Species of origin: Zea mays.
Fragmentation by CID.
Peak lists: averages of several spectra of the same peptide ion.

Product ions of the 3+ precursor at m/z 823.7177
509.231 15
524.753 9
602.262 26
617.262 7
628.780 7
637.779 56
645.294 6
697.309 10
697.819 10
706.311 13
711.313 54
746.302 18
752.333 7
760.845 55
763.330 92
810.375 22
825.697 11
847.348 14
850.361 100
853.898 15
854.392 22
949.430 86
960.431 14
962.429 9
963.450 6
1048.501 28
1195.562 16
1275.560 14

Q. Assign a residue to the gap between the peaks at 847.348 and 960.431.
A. Gap: 113.083 | Match: leucine or isoleucine (L/I) | Residue mass: 113.084

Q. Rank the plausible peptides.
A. REEAMETLGADAFVVSGDANQMK
How sure: 0.99
Alternative assignments: nothing close

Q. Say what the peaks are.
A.
509.231,b9++
524.753,y10++
602.262,b11++
617.262,b5
628.780,b12-H2O++
637.779,b12++
706.311,y6
711.313,b13++
746.302,b6
752.333,b14-NH3++
760.845,b14++
763.330,y7
810.375,b15++
847.348,b7
850.361,y8
853.898,b16++
854.392,b16++ isotope
949.430,y9
960.431,b8
1048.501,y10
1195.562,y11

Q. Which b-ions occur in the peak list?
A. b5, b6, b7, b8, b9, b11, b12, b13, b14, b15 and b16.

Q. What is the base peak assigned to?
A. The signal at m/z 850.361 corresponds to y8, namely the last 8 residues (SGDANQMK), charge 1+.